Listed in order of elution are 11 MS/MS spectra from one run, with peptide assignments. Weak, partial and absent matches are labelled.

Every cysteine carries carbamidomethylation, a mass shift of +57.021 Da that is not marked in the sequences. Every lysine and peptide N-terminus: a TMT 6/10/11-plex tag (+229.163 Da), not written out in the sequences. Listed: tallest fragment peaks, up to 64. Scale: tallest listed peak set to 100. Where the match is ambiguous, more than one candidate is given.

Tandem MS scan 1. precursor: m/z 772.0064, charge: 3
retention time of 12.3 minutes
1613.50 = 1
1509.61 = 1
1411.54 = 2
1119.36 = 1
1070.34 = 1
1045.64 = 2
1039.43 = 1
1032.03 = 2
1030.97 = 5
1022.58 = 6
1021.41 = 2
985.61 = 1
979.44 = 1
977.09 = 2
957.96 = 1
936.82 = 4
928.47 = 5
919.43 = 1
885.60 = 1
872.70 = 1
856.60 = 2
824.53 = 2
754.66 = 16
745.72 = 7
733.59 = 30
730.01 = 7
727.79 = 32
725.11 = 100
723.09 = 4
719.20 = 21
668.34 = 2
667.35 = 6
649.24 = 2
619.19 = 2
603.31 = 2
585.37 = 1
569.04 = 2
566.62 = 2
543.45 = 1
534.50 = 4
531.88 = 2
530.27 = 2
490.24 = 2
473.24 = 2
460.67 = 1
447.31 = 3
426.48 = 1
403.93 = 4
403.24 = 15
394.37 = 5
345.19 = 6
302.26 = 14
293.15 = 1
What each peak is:
447.31	y4
603.31	y5 +R
302.26	y5 2+
403.24	y7 2+ +SD
534.50	y9 2+ +FD
345.19	b1 +D
473.24	b2 +Q
530.27	b3 +G
667.35	b4 +H
490.24	b7 2+ +SPQ
1509.61	b11
569.04	y10-H3PO4 2+
Top hit: DQGHSPQTS(ph)FDSDRGSQR (confidence 0.75); DQGHSPQT(ph)SFDSDRGSQR (confidence 0.25)

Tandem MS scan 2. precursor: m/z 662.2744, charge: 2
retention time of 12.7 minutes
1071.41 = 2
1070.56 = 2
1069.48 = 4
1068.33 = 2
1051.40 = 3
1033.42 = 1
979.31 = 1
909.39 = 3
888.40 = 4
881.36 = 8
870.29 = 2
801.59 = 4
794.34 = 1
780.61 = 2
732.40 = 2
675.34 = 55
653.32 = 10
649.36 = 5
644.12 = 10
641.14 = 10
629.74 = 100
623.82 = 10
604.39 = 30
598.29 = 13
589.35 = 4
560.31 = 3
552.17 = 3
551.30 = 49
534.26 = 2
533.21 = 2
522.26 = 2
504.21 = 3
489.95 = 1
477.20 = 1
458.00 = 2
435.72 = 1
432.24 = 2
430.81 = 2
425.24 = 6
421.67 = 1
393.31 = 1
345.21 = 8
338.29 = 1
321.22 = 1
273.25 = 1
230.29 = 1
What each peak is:
425.24	y3 +SYR
649.36	y5 +GS(ph)
345.21	b1 +D
432.24	b2 +S
560.31	b3 +Q
675.34	b4 +D
732.40	b5 +G
551.30	y5-H3PO4
794.34	y7-H3PO4
888.40	b7-H3PO4
1051.40	b8-H3PO4
881.36	y8-H3PO4 or b6-H2O
653.32	prec-H2O 2+
552.17	y5-H3PO4 iso1
Top hit: DSQDGS(ph)SYR (confidence 0.95); DSQDGSS(ph)YR (confidence 0.05)

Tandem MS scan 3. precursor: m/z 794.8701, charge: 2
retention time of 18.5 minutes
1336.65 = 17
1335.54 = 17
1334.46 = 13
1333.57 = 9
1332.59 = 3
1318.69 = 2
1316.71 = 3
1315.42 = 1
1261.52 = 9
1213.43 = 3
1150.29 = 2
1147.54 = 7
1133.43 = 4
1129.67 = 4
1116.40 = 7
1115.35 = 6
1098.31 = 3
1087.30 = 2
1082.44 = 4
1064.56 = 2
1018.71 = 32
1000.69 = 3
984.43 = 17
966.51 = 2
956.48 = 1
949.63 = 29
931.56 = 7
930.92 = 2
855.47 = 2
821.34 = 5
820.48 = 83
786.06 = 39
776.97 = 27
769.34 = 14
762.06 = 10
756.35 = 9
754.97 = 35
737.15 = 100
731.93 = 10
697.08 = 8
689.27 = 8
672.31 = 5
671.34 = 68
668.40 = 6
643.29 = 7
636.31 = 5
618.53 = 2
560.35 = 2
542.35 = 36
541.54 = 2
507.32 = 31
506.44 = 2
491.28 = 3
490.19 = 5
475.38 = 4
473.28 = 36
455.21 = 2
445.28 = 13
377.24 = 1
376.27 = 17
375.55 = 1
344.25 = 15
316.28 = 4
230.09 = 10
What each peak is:
376.27	y1 +K
507.32	y2 +M
636.31	y3 +E
820.48	y5 +PS
949.63	y6 +E
475.38	y6 2+
1116.40	y7 +S(ph)
344.25	b1 +N
473.28	b2 +E
769.34	b4 +S(ph)E
1082.44	b7 +PSE
1213.43	b8 +M
618.53	y3-H2O
931.56	y6-H2O
1147.54	y8-H3PO4
542.35	b3-H3PO4
671.34	b4-H3PO4
855.47	b6-H3PO4
984.43	b7-H3PO4
316.28	a1
445.28	a2
786.06	prec-H2O 2+
377.24	y1 iso1
672.31	b4-H3PO4 iso1
821.34	y5 iso1
Top hit: NES(ph)EPSEMK (confidence 0.98)

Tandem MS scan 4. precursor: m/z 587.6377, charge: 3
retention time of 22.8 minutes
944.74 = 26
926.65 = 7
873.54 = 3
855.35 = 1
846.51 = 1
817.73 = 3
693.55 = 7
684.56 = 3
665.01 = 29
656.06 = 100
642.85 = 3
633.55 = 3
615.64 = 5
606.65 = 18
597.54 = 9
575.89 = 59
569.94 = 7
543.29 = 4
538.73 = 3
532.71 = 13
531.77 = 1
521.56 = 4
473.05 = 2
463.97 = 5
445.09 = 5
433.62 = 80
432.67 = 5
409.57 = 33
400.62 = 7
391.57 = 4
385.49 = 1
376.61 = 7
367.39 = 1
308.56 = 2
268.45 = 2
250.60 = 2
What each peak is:
376.61	y1 +K
433.62	y2 +G
532.71	y3 +V
633.55	y4 +T
817.73	y6 +PS
409.57	y6 2+
445.09	y7 2+ +A
873.54	b5
944.74	b6 +A
521.56	b7 2+ +P
665.01	b10 2+ +STV
693.55	b11 2+ +G
400.62	y6-H2O 2+
926.65	b6-H2O
463.97	b6-H2O 2+
606.65	b9-H2O 2+
656.06	b10-H2O 2+
684.56	b11-H2O 2+
597.54	a3
Top hit: NNS(ph)FTAPSTVGK (confidence 0.95)

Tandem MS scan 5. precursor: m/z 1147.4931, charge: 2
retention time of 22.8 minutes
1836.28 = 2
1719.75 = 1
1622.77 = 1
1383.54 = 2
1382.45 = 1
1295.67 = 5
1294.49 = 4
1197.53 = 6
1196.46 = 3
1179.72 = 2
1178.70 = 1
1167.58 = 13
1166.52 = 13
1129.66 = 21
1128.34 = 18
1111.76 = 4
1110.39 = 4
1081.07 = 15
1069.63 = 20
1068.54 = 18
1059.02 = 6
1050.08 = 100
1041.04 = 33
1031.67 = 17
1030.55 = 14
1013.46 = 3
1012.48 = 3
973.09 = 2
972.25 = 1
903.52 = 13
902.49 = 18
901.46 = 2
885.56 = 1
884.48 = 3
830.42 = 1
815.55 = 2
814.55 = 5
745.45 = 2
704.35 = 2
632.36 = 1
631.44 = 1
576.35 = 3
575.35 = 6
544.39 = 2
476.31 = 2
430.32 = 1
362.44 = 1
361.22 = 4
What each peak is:
361.22	y3 +VSR
476.31	y4 +D
575.35	y5 +V
704.35	y6 +E
902.49	y8 +PT
1069.63	y9 +S(ph)
1166.52	y10 +P
1295.67	y11 +E
430.32	b2 +TV
544.39	b3 +N
745.45	b6 +SGG
1128.34	b9 +S(ph)SE
1719.75	b14
1068.54	y10-H3PO4
814.55	b7-H3PO4
901.46	b8-H3PO4
1030.55	b9-H3PO4
1110.39	b9-H2O
1294.49	b11-H3PO4
576.35	y5 iso1
815.55	b7-H3PO4 iso1
903.52	y8 iso1
Top hit: TVNSGGS(ph)SEPS(ph)PTEVDVSR (confidence 0.80); TVNSGGSS(ph)EPS(ph)PTEVDVSR (confidence 0.15)

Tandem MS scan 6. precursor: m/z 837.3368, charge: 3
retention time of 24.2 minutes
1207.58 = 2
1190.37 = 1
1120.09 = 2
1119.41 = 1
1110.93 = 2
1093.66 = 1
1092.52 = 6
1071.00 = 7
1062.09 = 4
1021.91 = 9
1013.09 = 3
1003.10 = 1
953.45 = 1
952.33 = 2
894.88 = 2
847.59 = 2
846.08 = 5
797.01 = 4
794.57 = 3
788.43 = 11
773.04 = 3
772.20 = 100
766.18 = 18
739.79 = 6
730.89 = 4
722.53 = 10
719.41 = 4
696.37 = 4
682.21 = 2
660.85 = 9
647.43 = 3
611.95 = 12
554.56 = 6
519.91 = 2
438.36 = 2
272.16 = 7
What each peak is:
272.16	y2 +PR
722.53	y6
952.33	y8 +DD
1190.37	y10 +AS(ph)
719.41	b5
438.36	b6 2+ +R
519.91	b7 2+ +Y
660.85	b9 2+ +S(ph)D
696.37	b10 2+ +A
1092.52	y10-H3PO4
1207.58	y11-H3PO4
554.56	b8-H3PO4 2+
611.95	b9-H3PO4 2+
647.43	b10-H3PO4 2+
730.89	b11-H3PO4 2+
788.43	b12-H3PO4 2+
846.08	b13-H3PO4 2+
1071.00	b17-H3PO4 2+
953.45	y8 iso1
1093.66	y10-H3PO4 iso1
Top hit: LSSSDRYS(ph)DAS(ph)DDSFSEPR (confidence 0.95)

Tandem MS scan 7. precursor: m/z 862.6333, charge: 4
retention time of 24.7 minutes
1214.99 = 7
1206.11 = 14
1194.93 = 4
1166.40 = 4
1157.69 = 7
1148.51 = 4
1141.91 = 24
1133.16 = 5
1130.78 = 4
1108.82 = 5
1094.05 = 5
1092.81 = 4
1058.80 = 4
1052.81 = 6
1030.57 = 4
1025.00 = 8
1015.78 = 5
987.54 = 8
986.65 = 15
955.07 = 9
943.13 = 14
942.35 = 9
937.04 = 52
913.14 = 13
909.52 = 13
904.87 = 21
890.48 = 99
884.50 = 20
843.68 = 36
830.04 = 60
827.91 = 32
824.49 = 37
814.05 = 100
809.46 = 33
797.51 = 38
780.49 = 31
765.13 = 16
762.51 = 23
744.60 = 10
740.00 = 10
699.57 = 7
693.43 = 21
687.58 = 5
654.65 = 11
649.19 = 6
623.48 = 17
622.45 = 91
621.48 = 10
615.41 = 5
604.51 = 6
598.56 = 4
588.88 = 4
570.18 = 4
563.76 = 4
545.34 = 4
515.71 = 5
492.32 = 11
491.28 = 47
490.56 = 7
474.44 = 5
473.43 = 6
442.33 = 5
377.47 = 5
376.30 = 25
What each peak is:
376.30	y1 +K
491.28	y2 +D
622.45	y3 +M
693.43	y4 +A
780.49	y5 +S
909.52	y6 +E
955.07	y13 2+
942.35	b6
1166.40	b8 +GS(ph)
1206.11	b17 2+
473.43	y2-H2O
1092.81	b16-H3PO4 2+
762.51	y9 2+ or y5-H2O
1141.91	y16 2+ or b16 2+
377.47	y1 iso1
492.32	y2 iso1
623.48	y3 iso1
Top hit: NS(ph)STDQGS(ph)DEEGSLQKEQESAMDK (confidence 0.30); NSS(ph)TDQGS(ph)DEEGSLQKEQESAMDK (confidence 0.25); NS(ph)STDQGSDEEGS(ph)LQKEQESAMDK (confidence 0.15); NSS(ph)TDQGSDEEGS(ph)LQKEQESAMDK (confidence 0.10)

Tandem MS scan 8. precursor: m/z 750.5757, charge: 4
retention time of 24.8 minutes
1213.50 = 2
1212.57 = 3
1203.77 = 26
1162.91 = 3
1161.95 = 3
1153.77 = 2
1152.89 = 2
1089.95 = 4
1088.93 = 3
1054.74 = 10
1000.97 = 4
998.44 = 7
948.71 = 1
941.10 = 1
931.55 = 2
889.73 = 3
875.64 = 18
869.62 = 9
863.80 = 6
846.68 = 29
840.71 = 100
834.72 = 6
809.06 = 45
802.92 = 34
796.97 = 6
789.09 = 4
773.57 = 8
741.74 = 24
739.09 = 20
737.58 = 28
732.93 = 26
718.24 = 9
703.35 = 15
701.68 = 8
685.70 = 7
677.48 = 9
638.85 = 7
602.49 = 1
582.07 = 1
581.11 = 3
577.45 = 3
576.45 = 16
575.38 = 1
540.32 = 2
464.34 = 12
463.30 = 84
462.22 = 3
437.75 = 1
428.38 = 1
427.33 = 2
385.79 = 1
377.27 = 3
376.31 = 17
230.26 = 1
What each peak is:
376.31	y1 +K
463.30	y2 +S
576.45	y3 +I
677.48	y4 +T
638.85	b8 2+
703.35	b9 2+ +E
739.09	b10 2+ +A
889.73	b13 2+ +SSQ
1054.74	b16 2+ +TDL
1161.95	b18 2+ +SQ
1212.57	b19 2+ +T
789.09	y13-H2O 2+
718.24	b4-H3PO4
840.71	b13-H3PO4 2+
931.55	b14-H2O 2+
1088.93	b17-H2O 2+
1203.77	y9-H2O or b19-H2O 2+
377.27	y1 iso1
464.34	y2 iso1
577.45	y3 iso1
Top hit: DS(ph)HS(ph)SEEDEASSQTDLSQTISK (confidence 0.45); DS(ph)HSS(ph)EEDEASSQTDLSQTISK (confidence 0.25); DSHS(ph)S(ph)EEDEASSQTDLSQTISK (confidence 0.20)

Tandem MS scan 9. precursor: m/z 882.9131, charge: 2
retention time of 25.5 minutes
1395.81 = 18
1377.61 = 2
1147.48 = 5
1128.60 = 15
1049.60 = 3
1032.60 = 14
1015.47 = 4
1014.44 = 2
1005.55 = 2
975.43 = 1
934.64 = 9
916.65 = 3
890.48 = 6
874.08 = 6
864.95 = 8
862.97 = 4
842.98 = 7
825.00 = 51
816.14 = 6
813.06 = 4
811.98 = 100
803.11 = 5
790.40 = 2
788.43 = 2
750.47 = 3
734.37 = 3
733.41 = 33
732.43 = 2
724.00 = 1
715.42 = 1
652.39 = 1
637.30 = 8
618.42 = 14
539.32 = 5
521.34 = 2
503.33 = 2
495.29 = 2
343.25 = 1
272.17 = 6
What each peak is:
272.17	y2 +PR
637.30	y5 +PTS(ph)
750.47	y6 +L
1032.60	y9 +GPQ
1147.48	y10 +D
343.25	b1 +L
503.33	b2 +C
618.42	b3 +D
733.41	b4 +D
790.40	b5 +G
1128.60	b8 +PQL
539.32	y5-H3PO4
652.39	y6-H3PO4
732.43	y6-H2O
934.64	y9-H3PO4
1049.60	y10-H3PO4
715.42	b4-H2O
1395.81	b11-H3PO4
874.08	prec-H2O 2+
734.37	b4 iso1
Top hit: LCDDGPQLPTS(ph)PR (confidence 0.95)

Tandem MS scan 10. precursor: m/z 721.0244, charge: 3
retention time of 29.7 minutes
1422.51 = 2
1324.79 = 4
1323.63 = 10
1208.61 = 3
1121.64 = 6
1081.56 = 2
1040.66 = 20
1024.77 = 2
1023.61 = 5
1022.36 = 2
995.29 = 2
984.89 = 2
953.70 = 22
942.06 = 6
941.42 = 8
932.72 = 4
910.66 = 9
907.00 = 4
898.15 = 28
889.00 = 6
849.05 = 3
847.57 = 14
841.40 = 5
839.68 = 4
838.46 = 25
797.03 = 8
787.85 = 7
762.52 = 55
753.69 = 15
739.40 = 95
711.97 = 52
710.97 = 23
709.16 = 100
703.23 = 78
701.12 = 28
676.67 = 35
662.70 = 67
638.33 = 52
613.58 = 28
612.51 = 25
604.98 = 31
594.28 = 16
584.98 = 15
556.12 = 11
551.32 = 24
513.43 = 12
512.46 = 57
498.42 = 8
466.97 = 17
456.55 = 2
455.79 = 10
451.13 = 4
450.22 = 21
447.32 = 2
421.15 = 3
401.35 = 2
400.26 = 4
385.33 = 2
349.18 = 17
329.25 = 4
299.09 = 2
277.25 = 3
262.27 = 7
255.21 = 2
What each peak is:
262.27	y2 +SR
349.18	y3 +S
450.22	y4 +T
551.32	y5 +T
638.33	y6 +S
739.40	y7 +T
838.46	y8 +V
1040.66	y10 +SD
329.25	b1 +V
400.26	b2 +A
612.51	b4 +LV
841.40	b6 +ND
1121.64	b8 +S(ph)L
1208.61	b9 +S
604.98	b9 2+
1323.63	b10 +D
662.70	b10 2+
711.97	b11 2+ +V
762.52	b12 2+ +T
907.00	b15 2+ +STT
910.66	b7-H3PO4
455.79	b7-H3PO4 2+
1023.61	b8-H3PO4
556.12	b9-H3PO4 2+
613.58	b10-H3PO4 2+
703.23	b11-H2O 2+
753.69	b12-H2O 2+
797.03	b13-H2O 2+
847.57	b14-H2O 2+
898.15	b15-H2O 2+
941.42	b16-H2O 2+
451.13	y4 iso1
1024.77	b8-H3PO4 iso1
Top hit: VALVNDS(ph)LSDVTSTTSSR (confidence 0.99)

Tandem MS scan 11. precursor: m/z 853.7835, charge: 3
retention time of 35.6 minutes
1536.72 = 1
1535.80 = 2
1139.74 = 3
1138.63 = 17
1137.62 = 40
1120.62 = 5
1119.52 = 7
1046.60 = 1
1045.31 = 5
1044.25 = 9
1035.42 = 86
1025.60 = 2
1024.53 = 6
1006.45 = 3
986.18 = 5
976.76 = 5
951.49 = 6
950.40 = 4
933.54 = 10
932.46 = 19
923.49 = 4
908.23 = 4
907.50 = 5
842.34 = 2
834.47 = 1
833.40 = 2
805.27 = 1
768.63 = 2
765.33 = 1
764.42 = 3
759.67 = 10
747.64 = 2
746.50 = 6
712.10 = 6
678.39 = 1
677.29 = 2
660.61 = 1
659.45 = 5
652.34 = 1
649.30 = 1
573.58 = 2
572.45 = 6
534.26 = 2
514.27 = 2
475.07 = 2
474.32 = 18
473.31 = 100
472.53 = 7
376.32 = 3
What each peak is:
376.32	y1 +K
473.31	y2 +P
572.45	y3 +V
659.45	y4 +S
746.50	y5 +S
712.10	y11 2+
923.49	b6
1137.62	b8 +TL
907.50	b14 2+
1044.25	b17 2+ +SSV
1119.52	b8-H2O
1035.42	b17-H2O 2+
759.67	b12-H2O 2+ or y12-H2O 2+
474.32	y2 iso1
573.58	y3 iso1
660.61	y4 iso1
747.64	y5 iso1
1138.63	b8 iso1
Top hit: LS(ph)GDQITLPTTVDYSSVPK (confidence 0.95)

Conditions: Biological source: Homo sapiens. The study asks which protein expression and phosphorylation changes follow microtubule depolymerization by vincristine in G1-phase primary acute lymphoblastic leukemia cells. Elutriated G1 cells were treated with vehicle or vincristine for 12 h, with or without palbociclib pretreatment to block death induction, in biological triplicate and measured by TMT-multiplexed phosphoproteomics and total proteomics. RIPA lysis, FASP trypsin/LysC digestion, TMT10-plex labelling, TiO2 and Fe-NTA phosphopeptide enrichment, basic pH RP fractionation into 18 super-fractions, nanoLC C18, Orbitrap Fusion Lumos SPS-MS3. Conditions of this sample: strain: ALL-5 primary acute lymphoblastic leukemia cells; material: cells (G1 phase, elutriated); health: acute lymphoblastic leukemia; medium: Iscove's Modified Dulbecco's Medium with supplements; extract: phosphopeptide enriched (TiO2 and Fe-NTA). Proteolysis: trypsin. The measurements were made on Orbitrap Fusion Lumos. Fragment tolerance: 0.5 m/z.